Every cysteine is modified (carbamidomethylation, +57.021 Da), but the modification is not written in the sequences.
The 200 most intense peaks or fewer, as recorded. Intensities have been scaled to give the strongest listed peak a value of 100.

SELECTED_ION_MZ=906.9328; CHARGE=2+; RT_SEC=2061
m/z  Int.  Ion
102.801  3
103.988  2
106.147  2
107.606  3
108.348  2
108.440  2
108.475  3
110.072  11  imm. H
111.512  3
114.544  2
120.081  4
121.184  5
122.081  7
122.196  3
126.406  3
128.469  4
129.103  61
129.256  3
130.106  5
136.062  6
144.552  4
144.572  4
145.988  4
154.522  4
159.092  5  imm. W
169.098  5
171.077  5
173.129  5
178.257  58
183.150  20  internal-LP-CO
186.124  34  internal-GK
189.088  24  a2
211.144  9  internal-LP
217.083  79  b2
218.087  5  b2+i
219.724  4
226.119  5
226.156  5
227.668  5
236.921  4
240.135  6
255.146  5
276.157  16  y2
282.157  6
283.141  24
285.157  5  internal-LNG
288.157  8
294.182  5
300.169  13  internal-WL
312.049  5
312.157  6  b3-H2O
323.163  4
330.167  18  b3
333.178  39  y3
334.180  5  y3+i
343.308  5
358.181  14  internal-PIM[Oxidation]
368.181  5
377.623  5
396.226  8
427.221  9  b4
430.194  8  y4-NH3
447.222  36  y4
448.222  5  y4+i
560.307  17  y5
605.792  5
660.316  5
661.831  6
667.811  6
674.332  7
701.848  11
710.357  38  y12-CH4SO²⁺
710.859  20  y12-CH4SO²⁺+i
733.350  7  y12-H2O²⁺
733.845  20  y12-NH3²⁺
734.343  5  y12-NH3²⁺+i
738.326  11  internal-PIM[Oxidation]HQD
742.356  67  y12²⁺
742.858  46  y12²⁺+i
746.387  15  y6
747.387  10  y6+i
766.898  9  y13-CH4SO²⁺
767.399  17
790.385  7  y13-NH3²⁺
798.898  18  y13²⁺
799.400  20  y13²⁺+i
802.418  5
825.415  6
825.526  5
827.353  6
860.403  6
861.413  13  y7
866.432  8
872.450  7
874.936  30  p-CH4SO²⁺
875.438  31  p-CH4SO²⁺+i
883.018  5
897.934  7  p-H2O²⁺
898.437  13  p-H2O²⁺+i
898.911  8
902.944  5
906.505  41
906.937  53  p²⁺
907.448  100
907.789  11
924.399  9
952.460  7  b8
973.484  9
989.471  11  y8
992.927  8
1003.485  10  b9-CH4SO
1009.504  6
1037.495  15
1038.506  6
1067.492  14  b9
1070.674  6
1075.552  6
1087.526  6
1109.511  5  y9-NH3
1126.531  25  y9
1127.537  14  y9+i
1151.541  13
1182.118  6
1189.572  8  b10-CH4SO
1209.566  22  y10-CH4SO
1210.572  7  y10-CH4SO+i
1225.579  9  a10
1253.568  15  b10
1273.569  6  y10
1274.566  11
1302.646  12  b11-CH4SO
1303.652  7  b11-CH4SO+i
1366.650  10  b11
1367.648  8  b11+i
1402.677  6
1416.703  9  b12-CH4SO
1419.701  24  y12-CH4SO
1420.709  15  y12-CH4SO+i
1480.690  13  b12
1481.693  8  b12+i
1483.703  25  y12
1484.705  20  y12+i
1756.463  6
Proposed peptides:
#1 SELPIM[Oxidation]HQDWLNGKE (99%)
Modified residues: oxidation on M6 | Elemental formula: C79H121N21O26S | Calculated mass: 1811.8512 Da | Explained intensity: 62% | Bond coverage: 12 of 14 | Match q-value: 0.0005 | Neutral mass: 1811.851 Da | Order taken from the database: S1-E2, K14-E15

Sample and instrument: Species sampled: Homo sapiens. The sample: material: cell lysate affinity pull-down; extract: anti-HA pull-down. The proteins underwent Glu-C digestion. Data were collected with HCD fragmentation on Orbitrap Fusion Lumos.